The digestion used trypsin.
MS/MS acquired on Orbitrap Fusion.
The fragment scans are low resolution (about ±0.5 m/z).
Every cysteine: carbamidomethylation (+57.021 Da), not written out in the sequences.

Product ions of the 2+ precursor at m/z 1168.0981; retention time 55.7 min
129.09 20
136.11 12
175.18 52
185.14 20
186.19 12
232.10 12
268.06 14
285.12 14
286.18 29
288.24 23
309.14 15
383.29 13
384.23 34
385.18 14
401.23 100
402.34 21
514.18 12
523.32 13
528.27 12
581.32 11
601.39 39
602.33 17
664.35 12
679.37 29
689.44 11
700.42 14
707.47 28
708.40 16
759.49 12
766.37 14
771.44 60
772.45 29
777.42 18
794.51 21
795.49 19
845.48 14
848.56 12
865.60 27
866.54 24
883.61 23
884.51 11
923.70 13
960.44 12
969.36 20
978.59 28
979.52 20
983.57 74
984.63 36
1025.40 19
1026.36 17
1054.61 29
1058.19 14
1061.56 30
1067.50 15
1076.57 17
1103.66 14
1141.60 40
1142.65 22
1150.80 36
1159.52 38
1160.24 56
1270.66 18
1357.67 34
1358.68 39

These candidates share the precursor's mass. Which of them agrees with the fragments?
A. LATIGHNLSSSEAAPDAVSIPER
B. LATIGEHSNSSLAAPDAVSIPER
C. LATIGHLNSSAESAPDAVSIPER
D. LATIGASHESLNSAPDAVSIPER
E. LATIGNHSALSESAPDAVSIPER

LATIGNHSALSESAPDAVSIPER, choice E. Tally of matched b and y ions: 13 for A, 13 for B, 14 for C, 13 for D and 21 for E.

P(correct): 99%
Marked peaks:
175.18 → y1
185.14 → b2
286.18 → b3
383.29 → y3-H2O
384.23 → y3-NH3
401.23 → y3
402.34 → y3 isotope
601.39 → y5
602.33 → y5 isotope
679.37 → y13++ or a7
689.44 → b7-H2O
700.42 → y6
707.47 → b7
708.40 → b7 isotope
771.44 → y7
772.45 → y7 isotope
777.42 → b8-NH3
794.51 → b8
848.56 → b9-NH3
865.60 → b9
883.61 → y17++
978.59 → b10
979.52 → b10 isotope
983.57 → y9
984.63 → y9 isotope
1054.61 → y10
1141.60 → y11
1142.65 → y11 isotope
1159.52 → p-H2O++
1270.66 → y12
1357.67 → y13